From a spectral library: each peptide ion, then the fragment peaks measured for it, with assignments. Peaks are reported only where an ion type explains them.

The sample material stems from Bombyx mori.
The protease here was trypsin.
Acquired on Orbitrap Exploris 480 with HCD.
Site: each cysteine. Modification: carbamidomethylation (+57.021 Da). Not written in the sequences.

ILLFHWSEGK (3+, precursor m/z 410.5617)
199.181, 1000 a2
372.178, 745 y6++
606.290, 733 y5
204.135, 628 y2
129.103, 502 y1-H2O
743.348, 443 y6
227.176, 428 b2
285.135, 387 FH internal
420.210, 384 y4
890.419, 310 y7
147.113, 270 y1
130.086, 252 y1-NH3
445.710, 244 y7++
324.147, 242 HW internal
398.219, 216 LFH internal
296.152, 172 HW-CO internal
471.215, 165 FHW internal
502.251, 149 y8++
257.140, 143 FH-CO internal
186.124, 132 y2-H2O
333.177, 128 y3
540.222, 113 HWSE internal
315.167, 104 y3-H2O
159.093, 94 immonium W
588.277, 62 y5-H2O
187.109, 62 y2-NH3
How sure: secure, 99%